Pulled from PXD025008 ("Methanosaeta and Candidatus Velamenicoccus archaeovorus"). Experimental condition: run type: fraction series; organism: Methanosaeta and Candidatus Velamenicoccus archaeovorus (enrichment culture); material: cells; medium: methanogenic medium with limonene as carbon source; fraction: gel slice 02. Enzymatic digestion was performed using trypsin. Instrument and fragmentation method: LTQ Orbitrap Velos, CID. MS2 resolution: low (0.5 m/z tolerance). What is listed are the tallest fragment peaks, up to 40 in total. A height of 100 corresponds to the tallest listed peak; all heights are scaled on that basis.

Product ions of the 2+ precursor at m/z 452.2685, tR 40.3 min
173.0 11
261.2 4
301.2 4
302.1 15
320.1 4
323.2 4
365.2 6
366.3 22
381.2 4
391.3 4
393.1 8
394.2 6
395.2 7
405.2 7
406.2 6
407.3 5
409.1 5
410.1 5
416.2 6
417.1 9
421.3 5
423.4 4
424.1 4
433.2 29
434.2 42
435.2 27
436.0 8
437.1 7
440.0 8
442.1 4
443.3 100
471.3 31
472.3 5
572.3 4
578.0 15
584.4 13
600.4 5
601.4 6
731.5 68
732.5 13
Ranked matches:
1. ATFLPLNK - firm, 99%
Chemical formula: C43H70N10O11
Calculated mass: 902.5226 Da
Precursor mass error: -0.1 ppm
Intensity explained: 61%
Cleavages seen: 5 of 7
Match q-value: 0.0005
Residues the ladder does not order: P5-L6, N7-K8
Peak annotations: 173.0 (b2); 261.2 (y2); 302.1 (b3-H2O); 320.1 (b3); 366.3 (y6²⁺); 405.2 (a4); 417.1 (y7²⁺); 433.2 (b4); 443.3 (prec-H2O²⁺); 471.3 (y4); 472.3 (y4 iso1); 584.4 (y5); 731.5 (y6); 732.5 (y6 iso1)